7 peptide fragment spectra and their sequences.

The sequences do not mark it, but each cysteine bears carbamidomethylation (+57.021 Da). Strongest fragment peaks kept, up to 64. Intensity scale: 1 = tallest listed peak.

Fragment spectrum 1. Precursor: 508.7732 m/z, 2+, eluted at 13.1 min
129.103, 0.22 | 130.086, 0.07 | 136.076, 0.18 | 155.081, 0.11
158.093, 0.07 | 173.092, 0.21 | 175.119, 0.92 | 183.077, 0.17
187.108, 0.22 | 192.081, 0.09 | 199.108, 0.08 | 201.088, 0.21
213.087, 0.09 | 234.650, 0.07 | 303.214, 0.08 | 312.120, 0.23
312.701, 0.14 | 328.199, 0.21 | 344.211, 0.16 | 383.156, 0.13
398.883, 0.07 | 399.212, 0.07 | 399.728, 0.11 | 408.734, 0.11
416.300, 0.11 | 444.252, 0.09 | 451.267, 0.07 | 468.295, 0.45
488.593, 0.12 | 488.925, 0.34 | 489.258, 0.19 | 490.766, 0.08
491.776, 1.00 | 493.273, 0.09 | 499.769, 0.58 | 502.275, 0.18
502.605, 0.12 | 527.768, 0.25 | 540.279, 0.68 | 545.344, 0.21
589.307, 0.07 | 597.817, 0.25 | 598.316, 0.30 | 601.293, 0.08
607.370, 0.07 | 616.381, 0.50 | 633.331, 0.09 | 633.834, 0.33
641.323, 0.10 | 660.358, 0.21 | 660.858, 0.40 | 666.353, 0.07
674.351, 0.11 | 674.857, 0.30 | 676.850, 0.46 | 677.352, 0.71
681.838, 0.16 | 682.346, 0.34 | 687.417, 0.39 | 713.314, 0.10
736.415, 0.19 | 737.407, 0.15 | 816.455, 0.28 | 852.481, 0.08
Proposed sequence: EAEAAELKR (prob. 99%)
Calculated mass: 1015.5298 Da; Backbone bonds with an ion: 8 of 8; Neutral mass: 1015.532 Da
Fragment annotation:
129.103, 0.22 [unassigned] | 130.086, 0.07 [unassigned] | 136.076, 0.18 [unassigned] | 155.081, 0.11 [unassigned]
158.093, 0.07 [y1-17] | 173.092, 0.21 [a2] | 175.119, 0.92 [y1] | 183.077, 0.17 [b2-18]
187.108, 0.22 [unassigned] | 192.081, 0.09 [unassigned] | 199.108, 0.08 [unassigned] | 201.088, 0.21 [b2]
213.087, 0.09 [unassigned] | 234.650, 0.07 [unassigned] | 303.214, 0.08 [y2] | 312.120, 0.23 [b3-18]
312.701, 0.14 [unassigned] | 328.199, 0.21 [unassigned] | 344.211, 0.16 [y6^2] | 383.156, 0.13 [b4-18]
398.883, 0.07 [unassigned] | 399.212, 0.07 [unassigned] | 399.728, 0.11 [y7-18^2] | 408.734, 0.11 [y7^2]
416.300, 0.11 [y3] | 444.252, 0.09 [y8^2] | 451.267, 0.07 [unassigned] | 468.295, 0.45 [unassigned]
488.593, 0.12 [unassigned] | 488.925, 0.34 [unassigned] | 489.258, 0.19 [unassigned] | 490.766, 0.08 [unassigned]
491.776, 1.00 [unassigned] | 493.273, 0.09 [unassigned] | 499.769, 0.58 [precursor-18^2] | 502.275, 0.18 [unassigned]
502.605, 0.12 [unassigned] | 527.768, 0.25 [unassigned] | 540.279, 0.68 [unassigned] | 545.344, 0.21 [y4]
589.307, 0.07 [unassigned] | 597.817, 0.25 [unassigned] | 598.316, 0.30 [unassigned] | 601.293, 0.08 [unassigned]
607.370, 0.07 [unassigned] | 616.381, 0.50 [y5] | 633.331, 0.09 [unassigned] | 633.834, 0.33 [unassigned]
641.323, 0.10 [unassigned] | 660.358, 0.21 [unassigned] | 660.858, 0.40 [unassigned] | 666.353, 0.07 [unassigned]
674.351, 0.11 [unassigned] | 674.857, 0.30 [unassigned] | 676.850, 0.46 [unassigned] | 677.352, 0.71 [unassigned]
681.838, 0.16 [unassigned] | 682.346, 0.34 [unassigned] | 687.417, 0.39 [y6] | 713.314, 0.10 [unassigned]
736.415, 0.19 [unassigned] | 737.407, 0.15 [unassigned] | 816.455, 0.28 [y7] | 852.481, 0.08 [unassigned]

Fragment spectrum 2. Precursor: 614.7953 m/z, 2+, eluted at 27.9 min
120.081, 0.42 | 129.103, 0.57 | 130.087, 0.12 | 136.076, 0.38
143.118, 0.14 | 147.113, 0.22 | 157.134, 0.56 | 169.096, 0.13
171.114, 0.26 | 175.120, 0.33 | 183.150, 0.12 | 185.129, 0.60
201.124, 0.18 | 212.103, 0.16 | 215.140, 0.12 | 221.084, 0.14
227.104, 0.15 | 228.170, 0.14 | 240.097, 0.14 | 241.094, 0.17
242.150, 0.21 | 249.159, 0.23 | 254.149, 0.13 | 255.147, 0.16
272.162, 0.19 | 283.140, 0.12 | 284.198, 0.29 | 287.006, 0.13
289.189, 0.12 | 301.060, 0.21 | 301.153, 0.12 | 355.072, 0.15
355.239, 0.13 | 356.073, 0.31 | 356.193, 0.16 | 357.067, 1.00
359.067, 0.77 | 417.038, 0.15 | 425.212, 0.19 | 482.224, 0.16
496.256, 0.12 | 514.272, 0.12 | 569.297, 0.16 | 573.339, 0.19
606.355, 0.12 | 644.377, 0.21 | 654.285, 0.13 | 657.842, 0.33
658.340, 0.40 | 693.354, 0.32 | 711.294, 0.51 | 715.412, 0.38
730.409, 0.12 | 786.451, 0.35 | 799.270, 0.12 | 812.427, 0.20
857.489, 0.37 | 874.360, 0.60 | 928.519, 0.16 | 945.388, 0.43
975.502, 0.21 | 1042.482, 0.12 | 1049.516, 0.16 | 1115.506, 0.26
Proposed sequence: LGLAYGGDGYDK (prob. 99%)
Calculated mass: 1227.5772 Da; Backbone bonds with an ion: 8 of 11; Neutral mass: 1227.576 Da
Fragment annotation:
120.081, 0.42 [unassigned] | 129.103, 0.57 [y1-18] | 130.087, 0.12 [y1-17] | 136.076, 0.38 [imm Y]
143.118, 0.14 [a2] | 147.113, 0.22 [y1] | 157.134, 0.56 [unassigned] | 169.096, 0.13 [unassigned]
171.114, 0.26 [b2] | 175.120, 0.33 [unassigned] | 183.150, 0.12 [unassigned] | 185.129, 0.60 [unassigned]
201.124, 0.18 [unassigned] | 212.103, 0.16 [unassigned] | 215.140, 0.12 [unassigned] | 221.084, 0.14 [unassigned]
227.104, 0.15 [unassigned] | 228.170, 0.14 [unassigned] | 240.097, 0.14 [unassigned] | 241.094, 0.17 [unassigned]
242.150, 0.21 [int GLA] | 249.159, 0.23 [unassigned] | 254.149, 0.13 [unassigned] | 255.147, 0.16 [unassigned]
272.162, 0.19 [unassigned] | 283.140, 0.12 [unassigned] | 284.198, 0.29 [b3] | 287.006, 0.13 [unassigned]
289.189, 0.12 [unassigned] | 301.060, 0.21 [unassigned] | 301.153, 0.12 [unassigned] | 355.072, 0.15 [unassigned]
355.239, 0.13 [b4] | 356.073, 0.31 [unassigned] | 356.193, 0.16 [unassigned] | 357.067, 1.00 [unassigned]
359.067, 0.77 [unassigned] | 417.038, 0.15 [unassigned] | 425.212, 0.19 [unassigned] | 482.224, 0.16 [y4]
496.256, 0.12 [unassigned] | 514.272, 0.12 [unassigned] | 569.297, 0.16 [unassigned] | 573.339, 0.19 [unassigned]
606.355, 0.12 [unassigned] | 644.377, 0.21 [unassigned] | 654.285, 0.13 [y6] | 657.842, 0.33 [unassigned]
658.340, 0.40 [unassigned] | 693.354, 0.32 [unassigned] | 711.294, 0.51 [y7] | 715.412, 0.38 [unassigned]
730.409, 0.12 [unassigned] | 786.451, 0.35 [unassigned] | 799.270, 0.12 [unassigned] | 812.427, 0.20 [unassigned]
857.489, 0.37 [unassigned] | 874.360, 0.60 [y8] | 928.519, 0.16 [unassigned] | 945.388, 0.43 [y9]
975.502, 0.21 [unassigned] | 1042.482, 0.12 [unassigned] | 1049.516, 0.16 [unassigned] | 1115.506, 0.26 [y11]

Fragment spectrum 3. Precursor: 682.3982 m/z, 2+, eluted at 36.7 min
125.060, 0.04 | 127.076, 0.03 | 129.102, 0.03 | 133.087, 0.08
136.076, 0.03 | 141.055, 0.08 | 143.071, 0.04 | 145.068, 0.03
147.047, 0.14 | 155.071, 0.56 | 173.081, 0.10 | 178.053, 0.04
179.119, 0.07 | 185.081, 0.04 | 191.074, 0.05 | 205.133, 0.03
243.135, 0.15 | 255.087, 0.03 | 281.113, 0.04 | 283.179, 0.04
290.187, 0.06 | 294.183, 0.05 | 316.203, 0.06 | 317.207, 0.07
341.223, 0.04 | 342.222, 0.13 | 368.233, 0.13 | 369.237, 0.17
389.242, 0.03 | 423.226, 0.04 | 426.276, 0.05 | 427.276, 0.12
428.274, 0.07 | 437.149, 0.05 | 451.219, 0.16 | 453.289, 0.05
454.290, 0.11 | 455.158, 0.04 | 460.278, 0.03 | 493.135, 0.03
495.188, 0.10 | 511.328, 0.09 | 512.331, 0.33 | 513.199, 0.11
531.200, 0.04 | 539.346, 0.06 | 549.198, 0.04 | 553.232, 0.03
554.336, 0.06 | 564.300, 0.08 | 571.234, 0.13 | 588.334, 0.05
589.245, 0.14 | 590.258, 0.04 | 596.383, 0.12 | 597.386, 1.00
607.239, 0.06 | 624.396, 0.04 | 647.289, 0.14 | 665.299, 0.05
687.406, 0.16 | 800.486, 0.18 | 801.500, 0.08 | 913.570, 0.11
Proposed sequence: (pyro)-QPLELIVQAIEK (prob. 90%)
Calculated mass: 1362.7759 Da; Backbone bonds with an ion: 6 of 11; Neutral mass: 1362.782 Da
Fragment annotation:
125.060, 0.04 [unassigned] | 127.076, 0.03 [unassigned] | 129.102, 0.03 [y1-18] | 133.087, 0.08 [unassigned]
136.076, 0.03 [unassigned] | 141.055, 0.08 [unassigned] | 143.071, 0.04 [unassigned] | 145.068, 0.03 [unassigned]
147.047, 0.14 [unassigned] | 155.071, 0.56 [unassigned] | 173.081, 0.10 [unassigned] | 178.053, 0.04 [unassigned]
179.119, 0.07 [unassigned] | 185.081, 0.04 [unassigned] | 191.074, 0.05 [unassigned] | 205.133, 0.03 [unassigned]
243.135, 0.15 [unassigned] | 255.087, 0.03 [unassigned] | 281.113, 0.04 [unassigned] | 283.179, 0.04 [unassigned]
290.187, 0.06 [unassigned] | 294.183, 0.05 [a3] | 316.203, 0.06 [unassigned] | 317.207, 0.07 [unassigned]
341.223, 0.04 [unassigned] | 342.222, 0.13 [unassigned] | 368.233, 0.13 [unassigned] | 369.237, 0.17 [unassigned]
389.242, 0.03 [y3] | 423.226, 0.04 [a4] | 426.276, 0.05 [unassigned] | 427.276, 0.12 [unassigned]
428.274, 0.07 [unassigned] | 437.149, 0.05 [unassigned] | 451.219, 0.16 [b4] | 453.289, 0.05 [unassigned]
454.290, 0.11 [unassigned] | 455.158, 0.04 [unassigned] | 460.278, 0.03 [y4] | 493.135, 0.03 [unassigned]
495.188, 0.10 [unassigned] | 511.328, 0.09 [unassigned] | 512.331, 0.33 [unassigned] | 513.199, 0.11 [unassigned]
531.200, 0.04 [unassigned] | 539.346, 0.06 [unassigned] | 549.198, 0.04 [unassigned] | 553.232, 0.03 [unassigned]
554.336, 0.06 [unassigned] | 564.300, 0.08 [b5] | 571.234, 0.13 [unassigned] | 588.334, 0.05 [y5]
589.245, 0.14 [unassigned] | 590.258, 0.04 [unassigned] | 596.383, 0.12 [unassigned] | 597.386, 1.00 [unassigned]
607.239, 0.06 [unassigned] | 624.396, 0.04 [unassigned] | 647.289, 0.14 [unassigned] | 665.299, 0.05 [unassigned]
687.406, 0.16 [y6] | 800.486, 0.18 [y7] | 801.500, 0.08 [unassigned] | 913.570, 0.11 [y8]

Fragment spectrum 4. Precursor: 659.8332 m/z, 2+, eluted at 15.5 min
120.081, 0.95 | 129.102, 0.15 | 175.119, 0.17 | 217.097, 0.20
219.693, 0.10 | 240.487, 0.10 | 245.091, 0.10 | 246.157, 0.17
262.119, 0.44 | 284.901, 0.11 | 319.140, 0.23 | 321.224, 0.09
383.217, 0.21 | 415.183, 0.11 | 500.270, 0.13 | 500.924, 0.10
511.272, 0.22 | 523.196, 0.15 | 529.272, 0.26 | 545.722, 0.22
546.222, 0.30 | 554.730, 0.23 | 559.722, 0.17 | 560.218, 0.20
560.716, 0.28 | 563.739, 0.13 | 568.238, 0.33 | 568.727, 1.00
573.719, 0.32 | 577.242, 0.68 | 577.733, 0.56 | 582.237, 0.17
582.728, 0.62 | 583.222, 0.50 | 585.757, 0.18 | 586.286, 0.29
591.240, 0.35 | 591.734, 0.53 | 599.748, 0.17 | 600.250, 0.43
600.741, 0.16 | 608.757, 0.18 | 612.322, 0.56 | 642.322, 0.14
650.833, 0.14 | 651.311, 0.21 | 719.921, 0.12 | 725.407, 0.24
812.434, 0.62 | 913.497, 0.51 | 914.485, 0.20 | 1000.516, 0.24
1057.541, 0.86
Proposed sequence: FNGSTSLTQHAR (prob. 90%)
Calculated mass: 1317.6426 Da; Backbone bonds with an ion: 11 of 11; Neutral mass: 1317.652 Da
Fragment annotation:
120.081, 0.95 [imm F] | 129.102, 0.15 [unassigned] | 175.119, 0.17 [y1] | 217.097, 0.20 [unassigned]
219.693, 0.10 [unassigned] | 240.487, 0.10 [unassigned] | 245.091, 0.10 [b2-17] | 246.157, 0.17 [y2]
262.119, 0.44 [b2] | 284.901, 0.11 [unassigned] | 319.140, 0.23 [b3] | 321.224, 0.09 [unassigned]
383.217, 0.21 [y3] | 415.183, 0.11 [unassigned] | 500.270, 0.13 [unassigned] | 500.924, 0.10 [unassigned]
511.272, 0.22 [y4] | 523.196, 0.15 [unassigned] | 529.272, 0.26 [y10^2] | 545.722, 0.22 [unassigned]
546.222, 0.30 [unassigned] | 554.730, 0.23 [unassigned] | 559.722, 0.17 [unassigned] | 560.218, 0.20 [unassigned]
560.716, 0.28 [unassigned] | 563.739, 0.13 [unassigned] | 568.238, 0.33 [unassigned] | 568.727, 1.00 [unassigned]
573.719, 0.32 [unassigned] | 577.242, 0.68 [unassigned] | 577.733, 0.56 [unassigned] | 582.237, 0.17 [unassigned]
582.728, 0.62 [unassigned] | 583.222, 0.50 [unassigned] | 585.757, 0.18 [unassigned] | 586.286, 0.29 [y11^2]
591.240, 0.35 [unassigned] | 591.734, 0.53 [unassigned] | 599.748, 0.17 [unassigned] | 600.250, 0.43 [unassigned]
600.741, 0.16 [unassigned] | 608.757, 0.18 [unassigned] | 612.322, 0.56 [y5] | 642.322, 0.14 [unassigned]
650.833, 0.14 [precursor-18^2] | 651.311, 0.21 [precursor-17^2] | 719.921, 0.12 [unassigned] | 725.407, 0.24 [y6]
812.434, 0.62 [y7] | 913.497, 0.51 [y8] | 914.485, 0.20 [unassigned] | 1000.516, 0.24 [y9]
1057.541, 0.86 [y10]

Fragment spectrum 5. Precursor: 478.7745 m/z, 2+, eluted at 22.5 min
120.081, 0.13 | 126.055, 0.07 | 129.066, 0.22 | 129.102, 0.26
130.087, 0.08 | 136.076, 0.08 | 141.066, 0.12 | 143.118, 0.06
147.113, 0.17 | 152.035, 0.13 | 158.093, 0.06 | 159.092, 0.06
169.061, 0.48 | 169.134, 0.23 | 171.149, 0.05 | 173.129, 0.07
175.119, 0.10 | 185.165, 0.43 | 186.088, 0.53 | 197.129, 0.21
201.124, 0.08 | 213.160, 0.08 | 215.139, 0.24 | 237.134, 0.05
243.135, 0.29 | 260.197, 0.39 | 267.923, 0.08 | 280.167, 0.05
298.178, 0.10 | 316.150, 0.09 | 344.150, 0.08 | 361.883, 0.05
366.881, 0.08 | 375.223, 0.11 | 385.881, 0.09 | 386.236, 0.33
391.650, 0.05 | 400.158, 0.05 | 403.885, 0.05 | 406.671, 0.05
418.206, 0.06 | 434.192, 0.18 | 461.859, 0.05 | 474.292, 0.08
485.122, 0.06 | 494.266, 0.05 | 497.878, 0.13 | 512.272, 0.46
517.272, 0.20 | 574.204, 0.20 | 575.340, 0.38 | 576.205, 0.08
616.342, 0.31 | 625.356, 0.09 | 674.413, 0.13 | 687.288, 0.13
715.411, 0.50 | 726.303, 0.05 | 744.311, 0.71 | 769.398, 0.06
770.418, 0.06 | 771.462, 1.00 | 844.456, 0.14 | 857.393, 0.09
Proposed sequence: GQPVTVDIK (prob. 99%)
Calculated mass: 955.5338 Da; Backbone bonds with an ion: 7 of 8; Neutral mass: 955.534 Da
Fragment annotation:
120.081, 0.13 [unassigned] | 126.055, 0.07 [unassigned] | 129.066, 0.22 [unassigned] | 129.102, 0.26 [y1-18]
130.087, 0.08 [y1-17] | 136.076, 0.08 [unassigned] | 141.066, 0.12 [unassigned] | 143.118, 0.06 [unassigned]
147.113, 0.17 [y1] | 152.035, 0.13 [unassigned] | 158.093, 0.06 [a2] | 159.092, 0.06 [unassigned]
169.061, 0.48 [b2-17] | 169.134, 0.23 [unassigned] | 171.149, 0.05 [unassigned] | 173.129, 0.07 [unassigned]
175.119, 0.10 [unassigned] | 185.165, 0.43 [unassigned] | 186.088, 0.53 [b2] | 197.129, 0.21 [unassigned]
201.124, 0.08 [unassigned] | 213.160, 0.08 [unassigned] | 215.139, 0.24 [unassigned] | 237.134, 0.05 [unassigned]
243.135, 0.29 [unassigned] | 260.197, 0.39 [y2] | 267.923, 0.08 [unassigned] | 280.167, 0.05 [int PVT-18]
298.178, 0.10 [int PVT] | 316.150, 0.09 [int TVD] | 344.150, 0.08 [unassigned] | 361.883, 0.05 [unassigned]
366.881, 0.08 [unassigned] | 375.223, 0.11 [y3] | 385.881, 0.09 [unassigned] | 386.236, 0.33 [y7^2]
391.650, 0.05 [unassigned] | 400.158, 0.05 [unassigned] | 403.885, 0.05 [unassigned] | 406.671, 0.05 [unassigned]
418.206, 0.06 [unassigned] | 434.192, 0.18 [unassigned] | 461.859, 0.05 [unassigned] | 474.292, 0.08 [y4]
485.122, 0.06 [unassigned] | 494.266, 0.05 [unassigned] | 497.878, 0.13 [unassigned] | 512.272, 0.46 [int PVTVD]
517.272, 0.20 [unassigned] | 574.204, 0.20 [unassigned] | 575.340, 0.38 [y5] | 576.205, 0.08 [unassigned]
616.342, 0.31 [unassigned] | 625.356, 0.09 [int PVTVDI] | 674.413, 0.13 [y6] | 687.288, 0.13 [unassigned]
715.411, 0.50 [unassigned] | 726.303, 0.05 [unassigned] | 744.311, 0.71 [unassigned] | 769.398, 0.06 [unassigned]
770.418, 0.06 [unassigned] | 771.462, 1.00 [y7] | 844.456, 0.14 [unassigned] | 857.393, 0.09 [unassigned]

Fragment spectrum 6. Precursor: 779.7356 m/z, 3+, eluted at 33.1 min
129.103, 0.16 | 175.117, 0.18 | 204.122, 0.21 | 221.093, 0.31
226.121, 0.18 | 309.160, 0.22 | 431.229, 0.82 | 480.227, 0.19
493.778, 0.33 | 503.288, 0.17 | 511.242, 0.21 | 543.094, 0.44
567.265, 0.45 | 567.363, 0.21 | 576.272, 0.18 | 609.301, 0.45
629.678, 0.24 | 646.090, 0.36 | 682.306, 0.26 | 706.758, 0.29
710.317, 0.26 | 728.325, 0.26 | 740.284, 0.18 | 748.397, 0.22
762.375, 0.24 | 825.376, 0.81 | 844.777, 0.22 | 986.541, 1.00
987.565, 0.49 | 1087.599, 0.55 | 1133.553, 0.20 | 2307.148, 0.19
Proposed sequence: HESGVVTDPQTVTPATTLQEVK (prob. 90%)
Calculated mass: 2336.1860 Da; Backbone bonds with an ion: 6 of 21; Neutral mass: 2336.185 Da
Fragment annotation:
129.103, 0.16 [y1-18] | 175.117, 0.18 [unassigned] | 204.122, 0.21 [unassigned] | 221.093, 0.31 [unassigned]
226.121, 0.18 [unassigned] | 309.160, 0.22 [unassigned] | 431.229, 0.82 [unassigned] | 480.227, 0.19 [unassigned]
493.778, 0.33 [y9^2] | 503.288, 0.17 [y4] | 511.242, 0.21 [unassigned] | 543.094, 0.44 [unassigned]
567.265, 0.45 [b11-18^2] | 567.363, 0.21 [unassigned] | 576.272, 0.18 [b11^2] | 609.301, 0.45 [b6]
629.678, 0.24 [unassigned] | 646.090, 0.36 [unassigned] | 682.306, 0.26 [unassigned] | 706.758, 0.29 [unassigned]
710.317, 0.26 [unassigned] | 728.325, 0.26 [unassigned] | 740.284, 0.18 [unassigned] | 748.397, 0.22 [y14-17^2]
762.375, 0.24 [unassigned] | 825.376, 0.81 [b8] | 844.777, 0.22 [unassigned] | 986.541, 1.00 [y9]
987.565, 0.49 [unassigned] | 1087.599, 0.55 [y10] | 1133.553, 0.20 [unassigned] | 2307.148, 0.19 [unassigned]

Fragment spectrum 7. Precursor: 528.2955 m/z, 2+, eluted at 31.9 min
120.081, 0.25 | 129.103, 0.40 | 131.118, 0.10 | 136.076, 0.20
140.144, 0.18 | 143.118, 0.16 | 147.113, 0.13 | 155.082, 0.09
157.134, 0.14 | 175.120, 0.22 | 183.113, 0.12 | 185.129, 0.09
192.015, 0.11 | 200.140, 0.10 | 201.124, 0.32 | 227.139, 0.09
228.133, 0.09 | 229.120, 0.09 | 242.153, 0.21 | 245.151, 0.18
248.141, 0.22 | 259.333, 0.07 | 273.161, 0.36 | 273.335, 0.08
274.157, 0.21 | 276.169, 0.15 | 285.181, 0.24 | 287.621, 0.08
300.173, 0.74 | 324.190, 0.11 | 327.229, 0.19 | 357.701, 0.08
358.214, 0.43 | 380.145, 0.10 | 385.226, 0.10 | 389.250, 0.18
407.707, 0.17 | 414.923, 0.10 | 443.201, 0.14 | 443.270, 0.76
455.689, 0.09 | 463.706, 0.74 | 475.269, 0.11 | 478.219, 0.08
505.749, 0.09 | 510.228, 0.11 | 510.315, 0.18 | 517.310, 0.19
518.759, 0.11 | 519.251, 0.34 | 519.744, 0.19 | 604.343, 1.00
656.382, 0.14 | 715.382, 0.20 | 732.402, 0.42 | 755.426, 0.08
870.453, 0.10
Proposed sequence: (pyro)-QVLQSQLTR (prob. 99%)
Calculated mass: 1054.5771 Da; Backbone bonds with an ion: 6 of 8; Neutral mass: 1054.576 Da
Fragment annotation:
120.081, 0.25 [unassigned] | 129.103, 0.40 [unassigned] | 131.118, 0.10 [unassigned] | 136.076, 0.20 [unassigned]
140.144, 0.18 [unassigned] | 143.118, 0.16 [unassigned] | 147.113, 0.13 [unassigned] | 155.082, 0.09 [unassigned]
157.134, 0.14 [unassigned] | 175.120, 0.22 [y1] | 183.113, 0.12 [a2] | 185.129, 0.09 [unassigned]
192.015, 0.11 [unassigned] | 200.140, 0.10 [unassigned] | 201.124, 0.32 [unassigned] | 227.139, 0.09 [unassigned]
228.133, 0.09 [unassigned] | 229.120, 0.09 [unassigned] | 242.153, 0.21 [unassigned] | 245.151, 0.18 [unassigned]
248.141, 0.22 [unassigned] | 259.333, 0.07 [unassigned] | 273.161, 0.36 [unassigned] | 273.335, 0.08 [unassigned]
274.157, 0.21 [unassigned] | 276.169, 0.15 [y2] | 285.181, 0.24 [unassigned] | 287.621, 0.08 [unassigned]
300.173, 0.74 [unassigned] | 324.190, 0.11 [b3] | 327.229, 0.19 [unassigned] | 357.701, 0.08 [y6-18^2]
358.214, 0.43 [unassigned] | 380.145, 0.10 [unassigned] | 385.226, 0.10 [unassigned] | 389.250, 0.18 [y3]
407.707, 0.17 [unassigned] | 414.923, 0.10 [unassigned] | 443.201, 0.14 [unassigned] | 443.270, 0.76 [unassigned]
455.689, 0.09 [unassigned] | 463.706, 0.74 [unassigned] | 475.269, 0.11 [unassigned] | 478.219, 0.08 [unassigned]
505.749, 0.09 [unassigned] | 510.228, 0.11 [unassigned] | 510.315, 0.18 [unassigned] | 517.310, 0.19 [y4]
518.759, 0.11 [unassigned] | 519.251, 0.34 [unassigned] | 519.744, 0.19 [unassigned] | 604.343, 1.00 [y5]
656.382, 0.14 [unassigned] | 715.382, 0.20 [y6-17] | 732.402, 0.42 [y6] | 755.426, 0.08 [unassigned]
870.453, 0.10 [unassigned]

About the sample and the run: Proteins were cut into peptides with trypsin. Note that the data were acquired on LTQ Orbitrap Elite with HCD fragmentation.